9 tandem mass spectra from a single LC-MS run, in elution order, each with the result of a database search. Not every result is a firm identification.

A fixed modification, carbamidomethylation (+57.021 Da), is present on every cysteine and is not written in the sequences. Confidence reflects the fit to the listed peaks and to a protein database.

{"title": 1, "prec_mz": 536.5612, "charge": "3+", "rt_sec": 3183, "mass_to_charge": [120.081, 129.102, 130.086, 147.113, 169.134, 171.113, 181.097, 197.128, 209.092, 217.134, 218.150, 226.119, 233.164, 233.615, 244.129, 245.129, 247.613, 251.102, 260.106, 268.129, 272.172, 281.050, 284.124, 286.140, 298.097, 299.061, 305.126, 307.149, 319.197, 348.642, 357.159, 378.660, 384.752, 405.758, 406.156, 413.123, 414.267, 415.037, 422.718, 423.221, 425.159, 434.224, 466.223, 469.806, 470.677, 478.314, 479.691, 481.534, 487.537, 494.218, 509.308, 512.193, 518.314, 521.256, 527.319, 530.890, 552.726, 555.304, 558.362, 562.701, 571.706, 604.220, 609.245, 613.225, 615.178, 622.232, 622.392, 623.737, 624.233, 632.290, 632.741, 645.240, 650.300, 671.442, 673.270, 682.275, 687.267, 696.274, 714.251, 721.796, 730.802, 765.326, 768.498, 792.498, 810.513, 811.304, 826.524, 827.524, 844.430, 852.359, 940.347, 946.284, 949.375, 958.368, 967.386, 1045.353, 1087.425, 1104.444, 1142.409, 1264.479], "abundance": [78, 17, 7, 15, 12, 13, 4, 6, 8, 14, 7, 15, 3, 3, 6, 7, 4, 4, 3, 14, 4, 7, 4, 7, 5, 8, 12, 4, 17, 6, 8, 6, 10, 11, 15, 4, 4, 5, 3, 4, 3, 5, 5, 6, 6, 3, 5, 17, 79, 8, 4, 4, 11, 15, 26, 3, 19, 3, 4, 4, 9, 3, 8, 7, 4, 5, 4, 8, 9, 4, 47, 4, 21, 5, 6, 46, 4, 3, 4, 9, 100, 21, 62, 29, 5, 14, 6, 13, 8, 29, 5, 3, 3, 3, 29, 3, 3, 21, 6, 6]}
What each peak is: y1+ +K at 147.113; y2+ +A at 218.150; y3+ +T at 319.197; y4+ +D at 434.224; y5+ +S at 521.256; y6+ +E at 650.300; y7+ +D at 765.326; y8+ +S at 852.359; y9+ +D at 967.386; y10+ +H at 1104.444; y10++ at 552.726; y11+ +C at 1264.479; y11++ at 632.741; y12++ +V at 682.275; y13++ +P at 730.802; y13+++ at 487.537; b2+ +FP at 245.129; b6++ at 378.660; b8+ +SD at 958.368; b8++ at 479.691; b9+ +E at 1087.425; b11++ +SD at 645.240; y1-H2O+ at 129.102; y1-NH3+ at 130.086; y6-H2O+ at 632.290; y9-H2O+ at 949.375; y11-H2O++ at 623.737; y11-NH3++ at 624.233; y12-H2O++ at 673.270; y13-H2O++ at 721.796; a2+ at 217.134; precursor-NH3+++ at 530.890; internal-PV-CO at 169.134; internal-PV at 197.128; internal-VC at 260.106; internal-CH at 298.097; internal-PVC at 357.159; internal-CHD at 413.123; internal-PVCH at 494.218; internal-VCHD at 512.193; internal-PVCHD at 609.245; internal-PVCHDS at 696.274; Imm-F at 120.081
Proposed peptide: FPVCHDSDESDTAK
Confidence: firm
Matched intensity: 61%
Backbone bonds with an ion: 13 of 13
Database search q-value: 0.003
Species: Homo sapiens
Termini: one end was not made by the enzyme
Order not shown by the fragments: none

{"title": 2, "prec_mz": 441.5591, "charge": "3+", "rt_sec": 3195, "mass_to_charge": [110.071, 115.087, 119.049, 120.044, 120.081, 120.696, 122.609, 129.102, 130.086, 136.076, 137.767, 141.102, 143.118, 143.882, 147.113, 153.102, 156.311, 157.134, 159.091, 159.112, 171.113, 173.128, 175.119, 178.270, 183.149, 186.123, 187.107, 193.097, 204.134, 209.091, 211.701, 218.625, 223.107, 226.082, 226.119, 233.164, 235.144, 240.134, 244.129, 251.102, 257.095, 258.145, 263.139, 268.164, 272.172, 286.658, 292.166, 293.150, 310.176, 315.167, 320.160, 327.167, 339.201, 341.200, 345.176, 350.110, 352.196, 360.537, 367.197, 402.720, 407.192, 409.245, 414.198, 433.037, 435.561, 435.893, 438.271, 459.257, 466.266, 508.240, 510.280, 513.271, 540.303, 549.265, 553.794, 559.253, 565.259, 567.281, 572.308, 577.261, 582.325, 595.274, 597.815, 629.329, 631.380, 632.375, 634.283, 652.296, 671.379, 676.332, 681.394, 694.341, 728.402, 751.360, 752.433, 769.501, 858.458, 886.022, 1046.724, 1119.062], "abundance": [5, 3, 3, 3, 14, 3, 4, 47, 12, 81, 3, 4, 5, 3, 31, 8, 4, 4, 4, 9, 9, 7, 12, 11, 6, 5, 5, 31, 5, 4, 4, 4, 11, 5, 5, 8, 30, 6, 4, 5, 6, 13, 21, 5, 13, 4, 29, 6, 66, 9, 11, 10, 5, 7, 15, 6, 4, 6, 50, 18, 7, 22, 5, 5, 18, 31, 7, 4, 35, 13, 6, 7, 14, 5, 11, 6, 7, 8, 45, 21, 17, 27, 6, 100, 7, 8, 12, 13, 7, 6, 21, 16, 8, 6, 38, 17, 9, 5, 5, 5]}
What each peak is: none
Proposed peptide: no reliable match

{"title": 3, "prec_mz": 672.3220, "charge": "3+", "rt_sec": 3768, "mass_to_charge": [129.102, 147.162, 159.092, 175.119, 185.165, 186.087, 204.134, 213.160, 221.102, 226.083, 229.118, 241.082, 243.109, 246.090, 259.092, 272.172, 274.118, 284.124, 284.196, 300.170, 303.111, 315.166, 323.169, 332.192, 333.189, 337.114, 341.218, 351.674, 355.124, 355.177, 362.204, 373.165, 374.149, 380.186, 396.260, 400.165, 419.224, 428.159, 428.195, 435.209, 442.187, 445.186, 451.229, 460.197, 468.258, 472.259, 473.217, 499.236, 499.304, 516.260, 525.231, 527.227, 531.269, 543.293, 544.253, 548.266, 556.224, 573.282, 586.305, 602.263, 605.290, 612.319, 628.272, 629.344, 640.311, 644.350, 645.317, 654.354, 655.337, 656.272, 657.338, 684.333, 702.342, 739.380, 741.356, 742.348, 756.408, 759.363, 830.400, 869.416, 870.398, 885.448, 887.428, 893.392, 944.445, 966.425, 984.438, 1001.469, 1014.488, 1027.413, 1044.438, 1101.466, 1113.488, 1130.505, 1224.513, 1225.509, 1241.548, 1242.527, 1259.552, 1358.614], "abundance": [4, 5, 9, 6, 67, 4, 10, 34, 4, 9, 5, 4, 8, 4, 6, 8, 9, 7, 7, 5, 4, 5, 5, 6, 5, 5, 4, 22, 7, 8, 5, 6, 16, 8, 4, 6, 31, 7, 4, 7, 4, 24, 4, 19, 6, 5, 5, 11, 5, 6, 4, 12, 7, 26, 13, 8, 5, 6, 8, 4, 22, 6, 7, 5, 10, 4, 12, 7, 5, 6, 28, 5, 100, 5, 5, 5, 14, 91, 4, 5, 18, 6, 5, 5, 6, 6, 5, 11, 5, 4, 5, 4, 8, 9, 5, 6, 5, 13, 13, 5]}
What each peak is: none
Proposed peptide: unassigned

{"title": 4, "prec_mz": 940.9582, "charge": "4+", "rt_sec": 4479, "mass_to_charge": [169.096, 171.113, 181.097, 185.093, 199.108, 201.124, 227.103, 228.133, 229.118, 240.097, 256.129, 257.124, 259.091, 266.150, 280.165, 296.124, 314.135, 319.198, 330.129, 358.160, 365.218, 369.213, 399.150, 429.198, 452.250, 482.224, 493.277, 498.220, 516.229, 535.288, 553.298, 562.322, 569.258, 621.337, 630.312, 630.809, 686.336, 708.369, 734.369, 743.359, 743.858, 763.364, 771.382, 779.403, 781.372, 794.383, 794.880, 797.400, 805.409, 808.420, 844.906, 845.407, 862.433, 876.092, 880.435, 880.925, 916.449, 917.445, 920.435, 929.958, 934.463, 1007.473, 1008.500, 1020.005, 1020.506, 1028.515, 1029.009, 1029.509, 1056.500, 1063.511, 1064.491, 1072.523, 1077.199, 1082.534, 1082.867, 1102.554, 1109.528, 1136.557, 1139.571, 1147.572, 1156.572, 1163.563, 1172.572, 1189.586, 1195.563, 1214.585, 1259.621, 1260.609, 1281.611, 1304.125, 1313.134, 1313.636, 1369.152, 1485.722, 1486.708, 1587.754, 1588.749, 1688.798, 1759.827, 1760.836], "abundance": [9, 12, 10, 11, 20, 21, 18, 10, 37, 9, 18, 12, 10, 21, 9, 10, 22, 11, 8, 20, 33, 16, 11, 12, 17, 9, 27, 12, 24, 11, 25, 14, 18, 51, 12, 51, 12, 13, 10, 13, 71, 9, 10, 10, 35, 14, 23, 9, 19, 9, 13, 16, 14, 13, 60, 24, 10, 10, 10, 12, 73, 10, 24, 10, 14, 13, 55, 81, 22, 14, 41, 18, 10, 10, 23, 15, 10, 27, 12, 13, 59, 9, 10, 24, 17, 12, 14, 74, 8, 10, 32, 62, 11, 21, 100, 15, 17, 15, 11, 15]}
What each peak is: y3+ +ATK at 319.198; y5+ +KN[Deamidated] at 562.322; y7+ +GD at 734.369; y8+ +A at 805.409; y9+ +D at 920.435; y10+ +S at 1007.473; y11+ +G at 1064.491; y12+ +V at 1163.563; y13+ +P at 1260.609; y13++ at 630.809; y15+ +PE at 1486.708; y15++ at 743.858; y16+ +T at 1587.754; y16++ at 794.383; y17+ +T at 1688.798; y17++ at 844.906; y18+ +A at 1759.827; y19++ +V at 929.958; y21++ +PT at 1029.009; y21+++ at 686.336; y22++ +S at 1072.523; y24++ +PA at 1156.572; y24+++ at 771.382; y27++ +PTD at 1313.134; y33+++ at 1082.534; b2+ +VE at 229.118; b3+ +E at 358.160; b4+ +A at 429.198; b5+ +S at 516.229; b8+ +PPA at 781.372; b9+ +V at 880.435; b10+ +Q at 1008.500; b11+ +Q at 1136.557; y21-H2O++ at 1020.005; y21-NH3++ at 1020.506; y22-H2O++ at 1063.511; y24-H2O++ at 1147.572; y27-H2O++ at 1304.125; b5-H2O+ at 498.220; b8-H2O+ at 763.364; b9-H2O+ at 862.433; a2+ at 201.124; internal-PA at 169.096; internal-AV at 171.113; internal-PT-H2O at 181.097; internal-SP at 185.093; internal-PT at 199.108; internal-PE at 227.103; internal-VQ at 228.133; internal-ASP at 256.129; internal-QQ at 257.124; internal-EE at 259.091; internal-PPA at 266.150; internal-PTD-H2O at 296.124; internal-PTD at 314.135; internal-EEA at 330.129; internal-PPAV at 365.218; internal-PTVA at 369.213; internal-PTDPA at 482.224; internal-PPAVQ at 493.277; internal-PASPTV at 553.298; internal-PTDPAS at 569.258; internal-PPAVQQ at 621.337; y16++ isotope at 794.880; y17++ isotope at 845.407; y21++ isotope at 1029.509; y33+++ isotope at 1082.867; y27++ isotope at 1313.636; y16+ isotope at 1588.749; y18+ isotope at 1760.836
Proposed peptide: VEEASPPAVQQPTDPASPTVATTPEPVGSDAGDKN[Deamidated]ATK
Confidence: firm
Matched intensity: 79%
Backbone bonds with an ion: 25 of 37
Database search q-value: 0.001
Species: Homo sapiens
Order not shown by the fragments: V1-E2, P6-A8, P12-D14, P15-A16, P18-T19, P24-E25, G32-D33, K34-N35, A36-K38

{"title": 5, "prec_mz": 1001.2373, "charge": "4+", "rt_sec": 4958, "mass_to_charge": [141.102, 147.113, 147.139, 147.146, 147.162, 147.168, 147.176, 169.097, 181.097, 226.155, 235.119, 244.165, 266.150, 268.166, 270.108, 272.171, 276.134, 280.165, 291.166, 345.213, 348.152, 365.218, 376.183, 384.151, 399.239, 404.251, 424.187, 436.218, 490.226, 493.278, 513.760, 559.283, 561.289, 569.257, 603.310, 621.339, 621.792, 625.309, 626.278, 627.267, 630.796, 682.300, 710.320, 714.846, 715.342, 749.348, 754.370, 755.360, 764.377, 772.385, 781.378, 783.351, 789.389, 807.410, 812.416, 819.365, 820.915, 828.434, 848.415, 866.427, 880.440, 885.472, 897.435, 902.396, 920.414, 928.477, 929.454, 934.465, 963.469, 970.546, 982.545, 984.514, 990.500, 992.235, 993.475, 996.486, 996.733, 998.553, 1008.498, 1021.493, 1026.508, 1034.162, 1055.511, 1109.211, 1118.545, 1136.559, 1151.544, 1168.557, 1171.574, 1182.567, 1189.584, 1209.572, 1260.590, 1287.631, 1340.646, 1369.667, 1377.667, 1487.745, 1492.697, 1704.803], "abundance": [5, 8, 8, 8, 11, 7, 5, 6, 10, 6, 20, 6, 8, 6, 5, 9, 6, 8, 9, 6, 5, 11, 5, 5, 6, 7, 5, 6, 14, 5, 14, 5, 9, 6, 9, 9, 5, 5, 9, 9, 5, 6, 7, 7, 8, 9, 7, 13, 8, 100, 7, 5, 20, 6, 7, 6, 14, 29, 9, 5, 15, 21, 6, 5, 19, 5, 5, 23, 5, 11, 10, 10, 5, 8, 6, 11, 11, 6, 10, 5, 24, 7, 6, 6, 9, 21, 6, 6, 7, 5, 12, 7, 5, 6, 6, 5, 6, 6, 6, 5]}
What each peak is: y1+ +K at 147.113; y5+ at 561.289; y7+ +PN at 772.385; y8+ +L at 885.472; y9+ +L at 998.553; y25++ at 1287.631; b2+ +HP at 235.119; b8+ at 819.365; b9+ +T at 920.414; b12+ +PKD at 1260.590; b12++ at 630.796; b14++ +PA at 714.846; b15++ +V at 764.377; b16++ +I at 820.915; b18++ +SK at 928.477; y7-H2O+ at 754.370; y7-NH3+ at 755.360; b9-H2O+ at 902.396; b12-H2O++ at 621.792; b16-NH3++ at 812.416; precursor-H2O++++ at 996.733; internal-PAV at 268.166; internal-PNGD at 384.151; internal-PNGDLE at 626.278; b14++ isotope at 715.342
Proposed peptide: HPPVESGDTPKDPAVISKSPSMAQ[Deamidated]DSGASELLPNGDLEK
Confidence: fair
Competing matches: HPPVESGDTPKDPAVISKSPSMAQDSGASELLPNGDLEK as its M+1 isotope (speculative)
Deamidation and a 13C precursor both add about 1 Da.
Species: Homo sapiens

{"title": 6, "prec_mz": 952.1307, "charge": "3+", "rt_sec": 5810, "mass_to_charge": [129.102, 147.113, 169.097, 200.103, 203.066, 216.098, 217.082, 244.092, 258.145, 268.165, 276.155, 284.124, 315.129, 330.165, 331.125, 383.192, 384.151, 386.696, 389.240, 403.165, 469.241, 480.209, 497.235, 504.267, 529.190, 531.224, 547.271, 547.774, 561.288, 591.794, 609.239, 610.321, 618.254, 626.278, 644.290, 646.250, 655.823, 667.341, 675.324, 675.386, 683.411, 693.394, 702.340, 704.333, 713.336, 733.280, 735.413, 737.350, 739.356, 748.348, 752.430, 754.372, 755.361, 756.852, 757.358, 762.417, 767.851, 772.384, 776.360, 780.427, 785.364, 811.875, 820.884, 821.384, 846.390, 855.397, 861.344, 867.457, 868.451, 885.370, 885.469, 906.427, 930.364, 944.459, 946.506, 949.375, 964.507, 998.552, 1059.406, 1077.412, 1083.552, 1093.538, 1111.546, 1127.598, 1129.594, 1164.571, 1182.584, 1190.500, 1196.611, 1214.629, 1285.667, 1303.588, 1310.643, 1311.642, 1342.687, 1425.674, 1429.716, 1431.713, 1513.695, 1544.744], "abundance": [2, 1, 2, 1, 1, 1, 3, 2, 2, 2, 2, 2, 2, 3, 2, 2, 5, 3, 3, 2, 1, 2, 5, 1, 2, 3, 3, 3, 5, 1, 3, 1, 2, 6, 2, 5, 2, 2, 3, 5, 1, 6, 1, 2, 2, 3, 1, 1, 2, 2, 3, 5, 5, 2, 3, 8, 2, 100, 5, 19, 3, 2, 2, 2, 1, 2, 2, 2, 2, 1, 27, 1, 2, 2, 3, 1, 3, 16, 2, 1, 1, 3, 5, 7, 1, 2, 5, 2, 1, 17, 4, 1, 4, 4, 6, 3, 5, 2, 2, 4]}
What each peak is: y1+ +K at 147.113; y2+ +E at 276.155; y3+ +L at 389.240; y4+ +D at 504.267; y5+ +G at 561.288; y7+ +PN at 772.384; y7++ at 386.696; y8+ +L at 885.469; y9+ +L at 998.552; y10+ +E at 1127.598; y11+ +S at 1214.629; y12+ +A at 1285.667; y13+ +G at 1342.687; y14+ +S at 1429.716; y15+ +D at 1544.744; b3+ +DPA at 284.124; b4+ +V at 383.192; b7+ +IS[Dehydrated]K at 693.394; b8+ +S at 780.427; b10+ +PS at 964.507; b11+ +M[Oxidation] at 1111.546; b12+ +A at 1182.584; b12++ at 591.794; b13+ +Q at 1310.643; b13++ at 655.823; b14+ +D at 1425.674; b14++ at 713.336; b15++ +S at 756.852; b16++ +G at 785.364; b17++ +A at 820.884; y1-H2O+ at 129.102; y2-H2O+ at 258.145; y7-H2O+ at 754.372; y7-NH3+ at 755.361; y8-H2O+ at 867.457; y11-H2O+ at 1196.611; b7-H2O+ at 675.386; b8-H2O+ at 762.417; b10-H2O+ at 946.506; b11-H2O+ at 1093.538; b11-H2O++ at 547.271; b12-H2O+ at 1164.571; b14-H2O++ at 704.333; b15-NH3++ at 748.348; b16-H2O++ at 776.360; b17-H2O++ at 811.875; b18-H2O++ at 855.397; a8+ at 752.430; a11+ at 1083.552; internal-PA at 169.097; internal-AQ at 200.103; internal-DS at 203.066; internal-SGA at 216.098; internal-SE at 217.082; internal-QD at 244.092; internal-PAV at 268.165; internal-AQD at 315.129; internal-SEL at 330.165; internal-QDS at 331.125; internal-PNGD at 384.151; internal-PSM[Oxidation]A at 403.165; internal-PNGDL at 497.235; internal-PSM[Oxidation]AQ at 531.224; internal-PNGDLE at 626.278; internal-PSM[Oxidation]AQD at 646.250; b11-H2O++ isotope at 547.774; b15++ isotope at 757.358; b17++ isotope at 821.384; b13+ isotope at 1311.642
Proposed peptide: DPAVIS[Dehydrated]KSPSM[Oxidation]AQDSGASELLPNGDLEK
Confidence: fair
Competing matches: DPAVISKS[Dehydrated]PSM[Oxidation]AQDSGASELLPNGDLEK (speculative)
Positional isomers that this scan does not fully resolve.
Species: Homo sapiens

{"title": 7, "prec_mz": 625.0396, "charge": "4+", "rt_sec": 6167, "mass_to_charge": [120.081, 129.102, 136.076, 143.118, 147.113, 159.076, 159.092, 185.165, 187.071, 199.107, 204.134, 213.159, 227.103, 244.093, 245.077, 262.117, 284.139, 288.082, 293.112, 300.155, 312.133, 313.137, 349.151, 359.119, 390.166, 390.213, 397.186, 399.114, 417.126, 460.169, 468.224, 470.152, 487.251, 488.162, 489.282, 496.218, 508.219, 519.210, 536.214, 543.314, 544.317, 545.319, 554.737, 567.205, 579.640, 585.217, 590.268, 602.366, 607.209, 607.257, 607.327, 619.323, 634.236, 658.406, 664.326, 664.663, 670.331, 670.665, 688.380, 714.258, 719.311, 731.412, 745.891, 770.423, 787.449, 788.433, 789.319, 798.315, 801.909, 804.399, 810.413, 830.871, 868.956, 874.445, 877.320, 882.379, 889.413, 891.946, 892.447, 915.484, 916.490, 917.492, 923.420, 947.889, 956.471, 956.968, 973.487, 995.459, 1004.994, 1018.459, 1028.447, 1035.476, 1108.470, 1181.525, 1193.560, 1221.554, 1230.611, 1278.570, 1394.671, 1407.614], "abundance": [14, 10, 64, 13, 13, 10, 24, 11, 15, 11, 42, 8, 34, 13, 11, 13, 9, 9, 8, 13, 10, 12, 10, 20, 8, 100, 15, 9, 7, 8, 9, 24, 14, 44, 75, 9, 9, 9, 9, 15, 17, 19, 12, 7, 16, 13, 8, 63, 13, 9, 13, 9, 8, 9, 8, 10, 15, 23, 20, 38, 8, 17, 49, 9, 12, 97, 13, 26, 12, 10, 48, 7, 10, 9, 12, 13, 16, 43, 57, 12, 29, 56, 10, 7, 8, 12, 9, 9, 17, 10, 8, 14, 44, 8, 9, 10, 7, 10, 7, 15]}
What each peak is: y1+ +K at 147.113; y2+ +G at 204.134; y3+ +W at 390.213; y4+ +V at 489.282; y5+ +L at 602.366; y6+ +E at 731.412; y7+ +G at 788.433; y13++ at 688.380; y14++ +D at 745.891; y15++ +E at 810.413; y16++ +Y at 891.946; y17++ +E at 956.471; y18++ +P at 1004.994; y18+++ at 670.331; b3+ +AGD at 244.093; b4+ +D at 359.119; b5+ +E at 488.162; b6+ +P at 585.217; b7+ +E at 714.258; b8+ +Y at 877.320; b15++ at 798.315; b18++ +IGE at 947.889; y1-H2O+ at 129.102; y7-H2O+ at 770.423; b5-H2O+ at 470.152; b6-H2O+ at 567.205; a5+ at 460.169; internal-GE-CO at 159.076; internal-LV-CO at 185.165; internal-GE at 187.071; internal-EP-CO at 199.107; internal-LV at 213.159; internal-EP at 227.103; internal-DE at 245.077; internal-GFG at 262.117; internal-GDD at 288.082; internal-EY at 293.112; internal-IGE at 300.155; internal-PEY at 390.166; internal-GDDE at 417.126; internal-EPEY at 519.210; internal-PEYED at 634.236; Imm-F at 120.081; Imm-Y at 136.076; Imm-W at 159.092; y18+++ isotope at 670.665; y16++ isotope at 892.447; y17++ isotope at 956.968
Proposed peptide: AGDDEPEYEDGRGFGIGELVWGK as its M+1 isotope
Confidence: firm
Matched intensity: 65%
Backbone bonds with an ion: 16 of 22
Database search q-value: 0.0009
Species: Homo sapiens
Order not shown by the fragments: A1-D3, G11-G15

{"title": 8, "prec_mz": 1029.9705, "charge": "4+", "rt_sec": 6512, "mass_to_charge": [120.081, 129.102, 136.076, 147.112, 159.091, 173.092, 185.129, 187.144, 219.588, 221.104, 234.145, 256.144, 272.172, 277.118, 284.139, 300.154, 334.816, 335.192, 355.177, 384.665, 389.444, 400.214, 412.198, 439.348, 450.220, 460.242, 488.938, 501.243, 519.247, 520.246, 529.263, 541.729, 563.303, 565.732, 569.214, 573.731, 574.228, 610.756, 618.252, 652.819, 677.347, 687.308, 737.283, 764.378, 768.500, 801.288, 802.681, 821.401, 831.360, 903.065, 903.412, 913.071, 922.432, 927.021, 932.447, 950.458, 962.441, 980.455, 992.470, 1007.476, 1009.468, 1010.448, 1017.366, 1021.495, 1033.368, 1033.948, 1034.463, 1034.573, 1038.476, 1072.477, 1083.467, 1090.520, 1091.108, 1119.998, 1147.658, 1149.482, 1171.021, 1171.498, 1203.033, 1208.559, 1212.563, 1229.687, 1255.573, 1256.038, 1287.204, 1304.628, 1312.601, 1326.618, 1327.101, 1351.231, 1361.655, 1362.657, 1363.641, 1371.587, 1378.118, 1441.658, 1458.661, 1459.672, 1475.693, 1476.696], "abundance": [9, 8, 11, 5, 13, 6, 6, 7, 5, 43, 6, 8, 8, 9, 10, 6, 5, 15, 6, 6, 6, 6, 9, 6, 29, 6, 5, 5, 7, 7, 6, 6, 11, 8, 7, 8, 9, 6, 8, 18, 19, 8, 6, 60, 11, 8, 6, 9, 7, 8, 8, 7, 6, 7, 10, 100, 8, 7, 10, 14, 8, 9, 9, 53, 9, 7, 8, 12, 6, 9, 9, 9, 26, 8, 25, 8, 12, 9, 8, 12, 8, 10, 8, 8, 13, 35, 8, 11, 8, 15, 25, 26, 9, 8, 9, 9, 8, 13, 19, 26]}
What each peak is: y1+ +K at 147.112; y2+ +S at 234.145; y3+ +T at 335.192; y4+ +D at 450.220; y5+ +I at 563.303; y6+ +N at 677.347; y7+ +S at 764.378; y8+ +W at 950.458; y9+ +A at 1021.495; y11+ +PW at 1304.628; y11++ at 652.819; y12+ +G at 1361.655; y13+ +N at 1475.693; y27++ at 1476.696; b7+ at 801.288; b11++ at 618.252; y1-H2O+ at 129.102; y8-H2O+ at 932.447; y13-NH3+ at 1458.661; b2-CH4SO+ at 221.104; b7-CH4SO+ at 737.283; b9-H2O+ at 1033.368; b10-H2O++ at 573.731; b10-NH3++ at 574.228; b11-CH4SO+ at 1171.498; b13-CH4SO+ at 1371.587; internal-TA at 173.092; internal-IA at 185.129; internal-PW-CO at 256.144; internal-PW at 284.139; internal-PWA at 355.177; internal-GPWA at 412.198; internal-WSNI at 501.243; Imm-F at 120.081; Imm-Y at 136.076; Imm-W at 159.091; y12+ isotope at 1362.657; y13-NH3+ isotope at 1459.672
Proposed peptide: HM[Oxidation]NADTDYSIAEAAFNK[Acetyl]GETAMTINGPWAWSNIDTSK as its M+1 isotope
Confidence: good
Matched intensity: 56%
Backbone bonds with an ion: 15 of 36
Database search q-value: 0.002
Species: Escherichia coli
Order not shown by the fragments: H1-D7, Y8-I10, E12-I24, P27-W28

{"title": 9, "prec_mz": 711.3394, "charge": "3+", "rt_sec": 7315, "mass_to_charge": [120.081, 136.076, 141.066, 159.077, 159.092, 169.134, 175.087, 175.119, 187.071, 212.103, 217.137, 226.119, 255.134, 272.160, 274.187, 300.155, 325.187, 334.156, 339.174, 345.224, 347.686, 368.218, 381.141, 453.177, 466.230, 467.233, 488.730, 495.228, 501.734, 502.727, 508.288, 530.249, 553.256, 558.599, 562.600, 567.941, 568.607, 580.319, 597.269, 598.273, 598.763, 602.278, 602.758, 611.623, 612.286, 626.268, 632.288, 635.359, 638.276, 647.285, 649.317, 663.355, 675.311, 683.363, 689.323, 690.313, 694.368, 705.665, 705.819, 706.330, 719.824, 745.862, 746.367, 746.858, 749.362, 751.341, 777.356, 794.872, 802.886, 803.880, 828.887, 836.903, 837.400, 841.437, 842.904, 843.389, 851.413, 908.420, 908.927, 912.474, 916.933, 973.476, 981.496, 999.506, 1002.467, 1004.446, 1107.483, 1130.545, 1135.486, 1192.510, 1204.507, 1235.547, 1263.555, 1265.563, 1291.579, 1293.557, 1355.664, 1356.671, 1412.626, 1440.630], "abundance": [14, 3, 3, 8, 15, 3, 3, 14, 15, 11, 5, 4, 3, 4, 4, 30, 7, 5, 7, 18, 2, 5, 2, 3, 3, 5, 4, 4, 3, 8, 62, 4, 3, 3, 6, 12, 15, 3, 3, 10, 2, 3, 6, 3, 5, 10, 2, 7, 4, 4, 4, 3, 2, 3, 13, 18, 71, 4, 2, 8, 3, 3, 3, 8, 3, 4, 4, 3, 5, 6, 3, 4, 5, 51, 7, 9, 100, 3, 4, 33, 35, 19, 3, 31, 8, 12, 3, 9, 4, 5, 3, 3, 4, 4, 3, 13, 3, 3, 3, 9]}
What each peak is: none
Proposed peptide: unassigned

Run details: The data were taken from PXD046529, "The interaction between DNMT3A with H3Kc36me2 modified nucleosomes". Taxonomy: Homo sapiens. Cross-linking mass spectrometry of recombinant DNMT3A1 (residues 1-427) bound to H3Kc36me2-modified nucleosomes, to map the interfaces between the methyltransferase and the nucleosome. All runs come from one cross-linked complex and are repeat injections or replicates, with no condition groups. Experimental condition: material: recombinant DNMT3A1 (1-427) in complex with H3Kc36me2 nucleosomes; treatment: EDC/sulfo-NHS cross-linking; extract: gel bands above DNMT3A1 1-427, tryptic digest. Proteins were subjected to digestion with trypsin. The data come from Orbitrap Fusion Lumos.